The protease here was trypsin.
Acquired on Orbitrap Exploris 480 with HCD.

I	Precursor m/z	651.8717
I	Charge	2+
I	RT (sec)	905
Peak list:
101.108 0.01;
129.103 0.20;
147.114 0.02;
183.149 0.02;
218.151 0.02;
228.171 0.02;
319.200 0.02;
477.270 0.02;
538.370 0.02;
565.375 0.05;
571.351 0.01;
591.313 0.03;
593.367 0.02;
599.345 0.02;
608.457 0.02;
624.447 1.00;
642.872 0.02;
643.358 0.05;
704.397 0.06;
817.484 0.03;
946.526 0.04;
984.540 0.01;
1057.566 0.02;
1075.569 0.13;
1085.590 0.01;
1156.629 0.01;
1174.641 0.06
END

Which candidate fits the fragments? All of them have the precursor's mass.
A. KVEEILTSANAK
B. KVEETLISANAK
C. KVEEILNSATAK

Option C. Matched b and y ions per candidate: 12 for A, 9 for B and 15 for C.

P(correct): 99%
Ions assigned: {"a1+": 101.11, "y1-H2O+": 129.10, "y1+": 147.11, "y2+": 218.15, "b2+": 228.17, "y3+": 319.20, "y5+": 477.27, "a5+": 571.35, "y6+": 591.31, "b5+": 599.35, "precursor-H2O++": 642.87, "precursor-NH3++": 643.36, "y7+": 704.40, "y8+": 817.48, "y9+": 946.53, "b9+": 984.54, "y10-H2O+": 1057.57, "y10+": 1075.57, "b10+": 1085.59, "b11+": 1156.63, "y11+": 1174.64}